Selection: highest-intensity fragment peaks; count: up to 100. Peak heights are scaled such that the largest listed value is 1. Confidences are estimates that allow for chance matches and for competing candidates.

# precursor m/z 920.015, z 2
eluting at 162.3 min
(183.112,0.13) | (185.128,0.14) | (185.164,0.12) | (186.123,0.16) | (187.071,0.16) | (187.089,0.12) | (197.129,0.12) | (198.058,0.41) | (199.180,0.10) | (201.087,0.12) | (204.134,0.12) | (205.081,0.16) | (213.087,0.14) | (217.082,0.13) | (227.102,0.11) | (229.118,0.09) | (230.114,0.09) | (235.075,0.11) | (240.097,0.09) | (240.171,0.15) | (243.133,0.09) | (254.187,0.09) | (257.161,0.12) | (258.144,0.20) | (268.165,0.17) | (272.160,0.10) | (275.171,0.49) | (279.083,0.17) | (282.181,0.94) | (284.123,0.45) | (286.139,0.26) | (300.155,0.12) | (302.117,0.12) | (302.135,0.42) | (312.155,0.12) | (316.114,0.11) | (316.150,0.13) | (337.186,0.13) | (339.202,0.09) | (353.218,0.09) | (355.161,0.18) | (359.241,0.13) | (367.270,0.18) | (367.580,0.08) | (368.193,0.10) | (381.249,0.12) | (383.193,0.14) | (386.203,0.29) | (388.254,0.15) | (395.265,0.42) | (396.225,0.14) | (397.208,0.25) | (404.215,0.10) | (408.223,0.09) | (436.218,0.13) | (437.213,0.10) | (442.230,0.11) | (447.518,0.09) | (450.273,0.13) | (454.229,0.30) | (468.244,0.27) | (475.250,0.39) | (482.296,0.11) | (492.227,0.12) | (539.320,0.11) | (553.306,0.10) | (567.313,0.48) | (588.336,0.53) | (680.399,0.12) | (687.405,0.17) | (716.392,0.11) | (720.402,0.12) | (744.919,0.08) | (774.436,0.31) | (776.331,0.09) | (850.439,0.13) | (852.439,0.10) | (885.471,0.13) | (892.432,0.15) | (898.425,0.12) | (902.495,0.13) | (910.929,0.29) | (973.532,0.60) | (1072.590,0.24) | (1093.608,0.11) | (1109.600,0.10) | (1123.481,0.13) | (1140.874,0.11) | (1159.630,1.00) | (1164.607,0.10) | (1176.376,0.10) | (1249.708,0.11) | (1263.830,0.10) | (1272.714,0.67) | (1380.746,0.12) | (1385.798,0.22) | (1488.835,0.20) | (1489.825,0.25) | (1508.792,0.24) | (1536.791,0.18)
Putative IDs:
* VADPALISVAQSVLAEQK	0.99
PTMs: none | Chemical formula: C81H139N21O27 | Backbone bonds with an ion: 14 of 17 | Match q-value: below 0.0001 | From protein: DUF1015 domain-containing protein (CT0137, Q8KG31) | Residues: 185-202 | Taxon: Chlorobaculum tepidum | Observed mass: 1838.015 Da | Residues whose order the peaks leave open: V1-D3, Q17-K18
Peaks accounted for:
- 1159.63: y(11)
- 282.18: internal-PAL
- 1272.71: y(12)
- 973.53: y(9)
- 588.34: y(5)
- 275.17: y(2)
- 567.31: b(6)
- 284.12: internal-ADP
- 395.27: internal-PALI
- 475.25: y(4)
- 774.44: y(7)
- 454.23: b(5)
- 386.20: y(3)-H2O
- 286.14: b(3)
- 397.21: internal-DPAL
- 1072.59: y(10)
- 1385.80: y(13)
- 258.14: a(3)
- 355.16: internal-ADPA
- 687.41: y(6)
- 383.19: b(4)
- 885.47: y(8)-NH3
- 436.22: b(5)-H2O
- 902.50: y(8)
- 257.16: y(2)-H2O
- 680.40: b(7)
- 720.40: y(14)-NH3++
- 442.23: internal-LAEQ
- 539.32: a(6)
- 482.30: internal-PALIS
- 404.22: y(3)

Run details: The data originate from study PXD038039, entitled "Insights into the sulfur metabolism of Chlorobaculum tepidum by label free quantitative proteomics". The sample was obtained from Chlorobaculum tepidum TLS. Digestion enzyme: trypsin. Fragmentation was done with HCD.